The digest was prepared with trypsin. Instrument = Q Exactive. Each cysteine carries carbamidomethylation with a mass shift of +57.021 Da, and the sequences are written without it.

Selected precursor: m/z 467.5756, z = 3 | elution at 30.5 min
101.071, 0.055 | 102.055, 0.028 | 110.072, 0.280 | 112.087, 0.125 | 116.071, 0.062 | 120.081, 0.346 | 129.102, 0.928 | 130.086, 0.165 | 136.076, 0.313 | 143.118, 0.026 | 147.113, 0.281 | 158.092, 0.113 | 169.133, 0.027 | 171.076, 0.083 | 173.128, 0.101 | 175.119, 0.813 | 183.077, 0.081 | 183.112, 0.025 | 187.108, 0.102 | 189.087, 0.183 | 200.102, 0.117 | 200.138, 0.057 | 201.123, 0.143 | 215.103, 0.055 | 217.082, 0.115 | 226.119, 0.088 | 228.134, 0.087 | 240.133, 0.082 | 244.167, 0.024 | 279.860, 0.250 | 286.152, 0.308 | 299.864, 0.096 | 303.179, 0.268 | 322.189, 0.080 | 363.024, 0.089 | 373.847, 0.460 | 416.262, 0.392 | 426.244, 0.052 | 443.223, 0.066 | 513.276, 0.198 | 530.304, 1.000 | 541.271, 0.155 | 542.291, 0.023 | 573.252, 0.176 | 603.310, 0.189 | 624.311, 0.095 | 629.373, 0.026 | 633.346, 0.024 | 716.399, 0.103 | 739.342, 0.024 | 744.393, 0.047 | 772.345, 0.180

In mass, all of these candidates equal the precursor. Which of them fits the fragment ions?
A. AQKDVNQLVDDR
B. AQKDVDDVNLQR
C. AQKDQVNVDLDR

The answer is AQKDVDDVNLQR, option B. Matched b and y ions stand at 4 for A, 10 for B and 3 for C.

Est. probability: 99%
Fragment annotation: 175.119: y1 | 303.179: y2 | 416.262: y3 | 530.304: y4 | 629.373: y5 | 744.393: y6 | 200.102: b2 | 443.223: b4 | 542.291: b5 | 772.345: b7 | 158.092: y1-NH3 | 286.152: y2-NH3 | 513.276: y4-NH3 | 183.077: b2-NH3 | 187.108: internal DV-CO | 200.138: internal NL-CO | 215.103: internal DV | 228.134: internal NL | 101.071: immonium Q | 112.087: immonium R-NH3